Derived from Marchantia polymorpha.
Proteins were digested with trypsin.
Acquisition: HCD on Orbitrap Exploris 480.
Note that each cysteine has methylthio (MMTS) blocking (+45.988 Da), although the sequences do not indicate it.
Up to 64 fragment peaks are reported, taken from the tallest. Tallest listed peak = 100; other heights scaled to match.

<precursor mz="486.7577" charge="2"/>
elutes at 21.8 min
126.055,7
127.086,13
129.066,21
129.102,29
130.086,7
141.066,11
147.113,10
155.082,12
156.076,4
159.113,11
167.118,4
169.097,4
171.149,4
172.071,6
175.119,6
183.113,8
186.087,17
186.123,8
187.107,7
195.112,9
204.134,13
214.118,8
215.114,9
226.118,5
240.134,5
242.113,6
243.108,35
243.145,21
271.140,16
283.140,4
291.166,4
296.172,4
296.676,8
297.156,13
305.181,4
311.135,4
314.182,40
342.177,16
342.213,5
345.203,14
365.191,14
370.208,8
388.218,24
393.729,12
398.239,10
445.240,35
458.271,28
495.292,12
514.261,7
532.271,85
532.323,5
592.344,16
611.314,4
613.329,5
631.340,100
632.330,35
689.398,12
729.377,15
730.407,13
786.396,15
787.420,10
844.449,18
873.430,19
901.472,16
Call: AGGGVVSGPSGK (99%)
PTMs: none
Monoisotopic mass: 971.5036 Da
Precursor mass error: -2.8 ppm
Share of listed intensity explained: 62%
Bond coverage: 11 of 11
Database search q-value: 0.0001
Observed mass: 971.501 Da
Residues whose order the peaks leave open: none
Marked peaks:
internal GP-CO: 127.09
b2: 129.07
y1-H2O: 129.10
y1-NH3: 130.09
y1: 147.11
internal GP: 155.08
internal GGG: 172.07
b3: 186.09
y2-H2O: 186.12
y2-NH3: 187.11
y2: 204.13
internal GGV: 214.12
a4: 215.11
internal SGP: 242.11
b4: 243.11
internal GGGV: 271.14
y3: 291.17
a5: 314.18
b5: 342.18
y4-H2O: 370.21
y4: 388.22
y5: 445.24
y6-H2O: 514.26
y6: 532.27
y7-H2O: 613.33
y7: 631.34
y8: 730.41
y10: 844.45
y11: 901.47